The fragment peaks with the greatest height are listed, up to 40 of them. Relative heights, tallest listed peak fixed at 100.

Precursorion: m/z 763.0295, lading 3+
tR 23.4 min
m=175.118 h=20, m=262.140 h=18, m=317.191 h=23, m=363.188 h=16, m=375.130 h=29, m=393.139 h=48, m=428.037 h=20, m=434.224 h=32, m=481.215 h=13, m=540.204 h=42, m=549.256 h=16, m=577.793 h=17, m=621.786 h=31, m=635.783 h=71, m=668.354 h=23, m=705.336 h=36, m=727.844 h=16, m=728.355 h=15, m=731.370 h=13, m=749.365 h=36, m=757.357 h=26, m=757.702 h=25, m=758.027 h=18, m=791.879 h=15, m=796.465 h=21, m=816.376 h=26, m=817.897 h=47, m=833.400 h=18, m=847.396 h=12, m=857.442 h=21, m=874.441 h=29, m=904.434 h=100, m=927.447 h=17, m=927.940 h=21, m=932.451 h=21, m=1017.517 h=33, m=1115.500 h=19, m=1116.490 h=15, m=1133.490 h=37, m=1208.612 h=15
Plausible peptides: {"[+27.9949]-YSNFLHGQSAHIAQGVDATDK": "highly likely"}
Modified residues: formylation on the N-terminus | Formula: C99H147N29O34 | Calculated monoisotopic mass: 2286.0665 Da | Precursor mass error: +0.1 ppm | Cleavages seen: 13 of 20 | Protein match: Methionine adenosyltransferase (metK, A0A0H3C5U2) | Position in protein: 107-127
Fragment assignments:
262.140	y2+
363.188	y3+
434.224	y4+
549.256	y5+
705.336	y7+
833.400	y8+
904.434	y9+
1017.517	y10+
577.793	y11++
749.365	y15++
817.897	y16++
874.441	y17++
393.139	b3+
540.204	b4+
1133.490	b10+
635.783	b11++
727.844	b13++
791.879	b14++
816.376	y8-NH3+
375.130	b3-H2O+
1115.500	b10-H2O+
1116.490	b10-NH3+
757.357	precursor-NH3+++

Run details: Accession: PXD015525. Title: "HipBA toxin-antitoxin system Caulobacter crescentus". The sample analysed here came from Caulobacter vibrioides NA1000. Sample conditions: strain: NA1000; material: cells; genotype: wild type; time: exponential phase; medium: PYE; extract: SCX fraction, IMAC phosphopeptide enrichment. Peptides were produced with trypsin as the protease. Acquired on Q Exactive with HCD.